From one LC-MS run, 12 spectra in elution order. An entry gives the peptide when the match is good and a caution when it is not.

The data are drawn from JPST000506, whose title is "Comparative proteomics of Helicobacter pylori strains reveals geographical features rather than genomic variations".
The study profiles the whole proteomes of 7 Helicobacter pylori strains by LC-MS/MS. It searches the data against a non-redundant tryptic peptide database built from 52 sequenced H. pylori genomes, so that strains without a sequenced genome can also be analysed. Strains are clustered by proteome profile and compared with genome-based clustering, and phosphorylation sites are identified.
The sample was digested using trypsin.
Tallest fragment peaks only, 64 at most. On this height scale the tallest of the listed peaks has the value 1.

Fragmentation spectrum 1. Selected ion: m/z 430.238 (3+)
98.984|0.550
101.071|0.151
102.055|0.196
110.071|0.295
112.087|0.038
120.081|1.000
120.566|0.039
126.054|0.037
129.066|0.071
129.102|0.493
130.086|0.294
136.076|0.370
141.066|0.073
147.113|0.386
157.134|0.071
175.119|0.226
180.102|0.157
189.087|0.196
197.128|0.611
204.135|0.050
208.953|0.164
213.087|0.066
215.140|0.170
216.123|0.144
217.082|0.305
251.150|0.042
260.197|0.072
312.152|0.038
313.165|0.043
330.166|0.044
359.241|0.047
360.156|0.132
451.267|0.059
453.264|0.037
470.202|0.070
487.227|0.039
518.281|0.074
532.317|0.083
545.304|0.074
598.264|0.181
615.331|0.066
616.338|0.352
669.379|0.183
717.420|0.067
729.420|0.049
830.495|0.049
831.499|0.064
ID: no reliable match
Observed mass: 1287.692 Da

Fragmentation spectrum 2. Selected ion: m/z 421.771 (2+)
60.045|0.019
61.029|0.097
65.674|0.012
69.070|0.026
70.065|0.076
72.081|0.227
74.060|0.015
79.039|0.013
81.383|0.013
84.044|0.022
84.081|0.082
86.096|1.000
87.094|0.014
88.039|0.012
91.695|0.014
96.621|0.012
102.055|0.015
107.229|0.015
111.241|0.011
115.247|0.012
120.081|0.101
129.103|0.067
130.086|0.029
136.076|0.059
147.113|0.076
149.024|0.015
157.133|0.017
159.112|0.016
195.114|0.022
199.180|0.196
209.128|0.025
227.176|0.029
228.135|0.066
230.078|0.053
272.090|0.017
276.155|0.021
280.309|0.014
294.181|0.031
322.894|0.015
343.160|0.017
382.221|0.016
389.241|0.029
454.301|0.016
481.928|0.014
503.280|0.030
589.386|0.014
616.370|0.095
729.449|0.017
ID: IILNLEK
Conf.: strong, 95%
Mods: none; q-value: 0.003; Observed mass: 841.527 Da
Peak assignments: imm E-H2O = 84.04, imm K-NH3 = 84.08, imm L/I = 86.10, imm E = 102.06, y1-H2O = 129.10, y1-NH3 = 130.09, y1 = 147.11, a2 = 199.18, b2 = 227.18, internal LN = 228.14, y2 = 276.16, y3 = 389.24, b4 = 454.30, y4 = 503.28, y5 = 616.37, y6 = 729.45

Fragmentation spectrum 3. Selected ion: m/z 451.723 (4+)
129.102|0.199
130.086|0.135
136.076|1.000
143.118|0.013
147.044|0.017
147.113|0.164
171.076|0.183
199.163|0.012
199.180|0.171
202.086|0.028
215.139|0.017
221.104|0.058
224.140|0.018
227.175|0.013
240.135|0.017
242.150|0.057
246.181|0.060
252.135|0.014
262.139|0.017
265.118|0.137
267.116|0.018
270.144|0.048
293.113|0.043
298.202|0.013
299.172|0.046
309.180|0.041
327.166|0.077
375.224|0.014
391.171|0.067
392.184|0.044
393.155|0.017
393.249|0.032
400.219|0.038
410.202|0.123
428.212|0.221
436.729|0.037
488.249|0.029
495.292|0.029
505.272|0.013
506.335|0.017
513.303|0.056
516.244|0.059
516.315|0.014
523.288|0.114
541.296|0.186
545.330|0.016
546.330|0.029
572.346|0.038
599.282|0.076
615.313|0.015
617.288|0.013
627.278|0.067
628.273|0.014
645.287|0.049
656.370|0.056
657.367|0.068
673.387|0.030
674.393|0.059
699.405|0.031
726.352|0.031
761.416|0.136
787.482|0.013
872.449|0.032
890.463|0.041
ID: no peptide assigned
Observed mass: 1802.863 Da

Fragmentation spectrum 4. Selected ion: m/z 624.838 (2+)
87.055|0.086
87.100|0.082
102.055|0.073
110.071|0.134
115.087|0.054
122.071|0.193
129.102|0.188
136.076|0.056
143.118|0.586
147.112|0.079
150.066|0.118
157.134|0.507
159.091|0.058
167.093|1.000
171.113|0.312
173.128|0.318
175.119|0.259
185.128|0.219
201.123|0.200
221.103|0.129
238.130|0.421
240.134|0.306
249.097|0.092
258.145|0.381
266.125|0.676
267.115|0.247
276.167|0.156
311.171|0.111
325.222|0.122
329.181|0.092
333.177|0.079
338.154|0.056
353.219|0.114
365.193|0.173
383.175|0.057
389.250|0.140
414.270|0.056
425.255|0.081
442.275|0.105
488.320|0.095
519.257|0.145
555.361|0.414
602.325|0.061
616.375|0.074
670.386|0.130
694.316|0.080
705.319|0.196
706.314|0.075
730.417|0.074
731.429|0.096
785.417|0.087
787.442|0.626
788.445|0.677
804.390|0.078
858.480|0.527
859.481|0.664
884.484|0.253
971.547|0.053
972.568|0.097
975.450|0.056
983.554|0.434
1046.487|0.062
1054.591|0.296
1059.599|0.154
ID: not identified
Observed mass: 1247.661 Da

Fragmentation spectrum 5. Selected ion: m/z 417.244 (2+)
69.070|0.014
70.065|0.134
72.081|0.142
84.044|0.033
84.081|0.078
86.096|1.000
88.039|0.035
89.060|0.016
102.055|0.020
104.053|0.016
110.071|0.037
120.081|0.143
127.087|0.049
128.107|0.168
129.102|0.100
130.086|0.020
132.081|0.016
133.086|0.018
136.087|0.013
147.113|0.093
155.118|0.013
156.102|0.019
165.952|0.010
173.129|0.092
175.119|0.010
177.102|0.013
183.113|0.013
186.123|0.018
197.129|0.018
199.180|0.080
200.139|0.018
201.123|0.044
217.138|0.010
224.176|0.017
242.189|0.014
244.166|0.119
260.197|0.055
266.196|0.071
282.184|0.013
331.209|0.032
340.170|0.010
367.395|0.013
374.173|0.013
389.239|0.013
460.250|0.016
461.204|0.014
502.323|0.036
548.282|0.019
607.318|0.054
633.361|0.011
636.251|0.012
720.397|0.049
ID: LSMLEIK
Conf.: strong, 95%
Mods: none; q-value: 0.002; Observed mass: 832.473 Da
Peak assignments: imm E-H2O = 84.04, imm K-NH3 = 84.08, imm L/I = 86.10, imm E = 102.06, imm M = 104.05, y1-H2O = 129.10, y1-NH3 = 130.09, y1 = 147.11, a2 = 173.13, b2-H2O = 183.11, b2 = 201.12, y2-H2O = 242.19, y2 = 260.20, internal MLE = 374.17, y3 = 389.24, internal SMLE = 461.20, y4 = 502.32, y5 = 633.36, y6 = 720.40

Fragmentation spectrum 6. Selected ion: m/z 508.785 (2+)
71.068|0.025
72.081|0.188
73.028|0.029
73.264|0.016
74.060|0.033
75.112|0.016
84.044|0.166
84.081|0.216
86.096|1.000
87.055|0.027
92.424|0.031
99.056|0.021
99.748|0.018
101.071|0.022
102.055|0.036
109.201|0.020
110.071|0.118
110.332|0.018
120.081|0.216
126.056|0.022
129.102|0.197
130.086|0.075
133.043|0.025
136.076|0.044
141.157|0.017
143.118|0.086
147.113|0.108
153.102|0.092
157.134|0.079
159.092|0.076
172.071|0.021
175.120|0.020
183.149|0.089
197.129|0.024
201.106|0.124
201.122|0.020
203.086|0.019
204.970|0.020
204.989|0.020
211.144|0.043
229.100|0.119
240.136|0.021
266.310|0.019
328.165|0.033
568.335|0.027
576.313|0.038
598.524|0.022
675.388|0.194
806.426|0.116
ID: LPMVIC(+57.02)GVK
Conf.: moderate, 70%
Observed mass: 1015.555 Da
Peak assignments: imm V = 72.08, imm K-NH3 = 84.08, imm L/I = 86.10, y1-H2O = 129.10, y1-NH3 = 130.09, imm C(cam) = 133.04, y1 = 147.11, a2 = 183.15, internal PM-CO = 201.11, b2 = 211.14, internal PM = 229.10, y5 = 576.31, y6 = 675.39, y7 = 806.43

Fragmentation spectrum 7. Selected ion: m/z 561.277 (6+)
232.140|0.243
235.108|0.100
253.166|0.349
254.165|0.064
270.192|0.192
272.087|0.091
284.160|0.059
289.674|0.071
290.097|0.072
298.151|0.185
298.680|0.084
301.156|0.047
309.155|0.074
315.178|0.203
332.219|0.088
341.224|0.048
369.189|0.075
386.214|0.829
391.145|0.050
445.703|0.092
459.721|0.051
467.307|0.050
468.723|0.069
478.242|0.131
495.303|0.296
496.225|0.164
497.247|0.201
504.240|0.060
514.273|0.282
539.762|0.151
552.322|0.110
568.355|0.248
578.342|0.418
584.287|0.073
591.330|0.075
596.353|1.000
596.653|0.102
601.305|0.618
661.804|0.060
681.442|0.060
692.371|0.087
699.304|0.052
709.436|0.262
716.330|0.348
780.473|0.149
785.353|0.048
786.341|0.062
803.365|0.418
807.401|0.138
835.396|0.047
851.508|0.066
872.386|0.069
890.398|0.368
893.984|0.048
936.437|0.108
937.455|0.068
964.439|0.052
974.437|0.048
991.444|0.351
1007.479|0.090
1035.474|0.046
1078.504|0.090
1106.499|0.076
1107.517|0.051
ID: unknown
Observed mass: 3361.618 Da

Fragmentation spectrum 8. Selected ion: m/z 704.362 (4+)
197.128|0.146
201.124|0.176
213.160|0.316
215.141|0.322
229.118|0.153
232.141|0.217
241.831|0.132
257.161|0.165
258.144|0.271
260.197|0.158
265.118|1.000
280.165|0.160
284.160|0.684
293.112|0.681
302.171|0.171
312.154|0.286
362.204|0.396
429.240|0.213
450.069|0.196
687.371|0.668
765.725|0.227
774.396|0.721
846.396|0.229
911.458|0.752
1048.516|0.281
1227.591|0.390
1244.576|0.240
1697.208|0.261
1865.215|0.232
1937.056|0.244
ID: unidentified
Observed mass: 2813.419 Da

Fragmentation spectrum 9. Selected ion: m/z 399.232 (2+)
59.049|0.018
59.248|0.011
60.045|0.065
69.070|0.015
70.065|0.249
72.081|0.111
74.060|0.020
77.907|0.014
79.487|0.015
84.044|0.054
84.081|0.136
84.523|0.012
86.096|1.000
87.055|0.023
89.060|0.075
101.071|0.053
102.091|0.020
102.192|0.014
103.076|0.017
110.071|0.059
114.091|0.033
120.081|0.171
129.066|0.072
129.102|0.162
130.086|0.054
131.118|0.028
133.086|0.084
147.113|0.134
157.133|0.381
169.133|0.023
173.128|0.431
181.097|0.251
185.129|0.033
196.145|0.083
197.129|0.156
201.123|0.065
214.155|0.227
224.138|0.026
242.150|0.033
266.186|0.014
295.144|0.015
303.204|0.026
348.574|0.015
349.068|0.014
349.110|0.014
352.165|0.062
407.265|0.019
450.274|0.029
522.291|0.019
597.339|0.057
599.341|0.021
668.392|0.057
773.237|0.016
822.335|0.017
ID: SLFFGVK
Conf.: weak, 45%
Observed mass: 796.449 Da
Peak assignments: a1 = 60.05, imm V = 72.08, imm K-NH3 = 84.08, imm L/I = 86.10, imm F = 120.08, y1-H2O = 129.10, y1-NH3 = 130.09, y1 = 147.11, a2 = 173.13, b2 = 201.12, internal FF = 295.14, y3 = 303.20, internal FFG = 352.17, y4 = 450.27, y5 = 597.34

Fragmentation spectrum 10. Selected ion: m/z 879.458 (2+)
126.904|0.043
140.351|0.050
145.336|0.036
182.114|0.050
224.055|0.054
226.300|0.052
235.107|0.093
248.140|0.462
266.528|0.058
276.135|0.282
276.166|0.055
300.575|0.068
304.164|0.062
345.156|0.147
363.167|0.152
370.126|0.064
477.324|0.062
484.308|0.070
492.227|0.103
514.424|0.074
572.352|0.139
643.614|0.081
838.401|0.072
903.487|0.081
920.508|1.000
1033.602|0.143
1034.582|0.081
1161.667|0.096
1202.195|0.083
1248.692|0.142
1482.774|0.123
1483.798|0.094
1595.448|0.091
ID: unknown
Observed mass: 1756.901 Da

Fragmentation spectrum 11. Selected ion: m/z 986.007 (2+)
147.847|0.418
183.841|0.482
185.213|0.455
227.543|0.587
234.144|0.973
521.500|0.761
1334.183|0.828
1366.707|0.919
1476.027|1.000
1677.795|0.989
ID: LEQPHTLLFESAEIESK
Conf.: weak, 60%
Observed mass: 1969.999 Da
Peak assignments: y2 = 234.14, b12 = 1366.71

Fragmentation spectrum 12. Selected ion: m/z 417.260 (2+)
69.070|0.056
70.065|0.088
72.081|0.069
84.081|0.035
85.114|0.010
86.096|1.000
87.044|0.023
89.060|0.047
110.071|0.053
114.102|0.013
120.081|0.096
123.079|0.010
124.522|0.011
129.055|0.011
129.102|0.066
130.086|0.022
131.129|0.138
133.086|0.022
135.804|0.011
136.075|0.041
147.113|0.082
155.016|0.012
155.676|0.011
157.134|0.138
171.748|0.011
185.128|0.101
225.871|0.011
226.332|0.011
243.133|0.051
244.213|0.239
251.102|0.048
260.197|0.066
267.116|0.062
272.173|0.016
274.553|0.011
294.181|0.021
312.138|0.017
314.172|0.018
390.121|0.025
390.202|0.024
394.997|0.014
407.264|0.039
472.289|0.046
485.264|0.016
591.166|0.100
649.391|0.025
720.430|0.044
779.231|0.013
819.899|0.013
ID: IALEFLK
Conf.: moderate, 75%
Observed mass: 832.505 Da
Peak assignments: imm K-NH3 = 84.08, imm L/I = 86.10, imm F = 120.08, y1-H2O = 129.10, y1-NH3 = 130.09, y1 = 147.11, a2 = 157.13, b2 = 185.13, internal LE = 243.13, y2 = 260.20, internal ALE = 314.17, internal LEF = 390.20, y3 = 407.26, y5 = 649.39, y6 = 720.43